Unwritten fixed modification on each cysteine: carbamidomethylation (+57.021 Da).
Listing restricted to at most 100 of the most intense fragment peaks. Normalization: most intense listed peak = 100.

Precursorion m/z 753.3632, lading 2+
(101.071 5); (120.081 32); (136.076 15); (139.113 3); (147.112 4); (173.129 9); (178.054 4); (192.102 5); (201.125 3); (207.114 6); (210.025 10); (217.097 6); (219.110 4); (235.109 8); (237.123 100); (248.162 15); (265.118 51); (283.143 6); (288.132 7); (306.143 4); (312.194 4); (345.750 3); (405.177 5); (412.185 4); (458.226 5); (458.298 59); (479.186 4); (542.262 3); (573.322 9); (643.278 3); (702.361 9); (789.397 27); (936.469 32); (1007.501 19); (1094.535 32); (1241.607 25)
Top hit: TYFSAFSEDPITK (99%)
Modifications: none; Theoretical neutral mass: 1504.7086 Da; Intensity explained: 87%; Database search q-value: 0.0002; Precursor neutral mass: 1504.712 Da; Order not shown by the fragments: T1-Y2, P10-I11
Peak assignments:
- 120.081: immonium F
- 136.076: immonium Y
- 147.112: y1
- 207.114: internal FS-CO
- 217.097: internal FS-H2O
- 235.109: internal FS
- 237.123: a2
- 248.162: y2
- 265.118: b2
- 288.132: internal FSA-H2O
- 306.143: internal FSA
- 312.194: internal PIT
- 412.185: b3
- 458.298: y4
- 573.322: y5
- 702.361: y6
- 789.397: y7
- 936.469: y8
- 1007.501: y9
- 1094.535: y10
- 1241.607: y11

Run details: The digestion used trypsin. Instrument used: Q Exactive. Fragmentation used: HCD.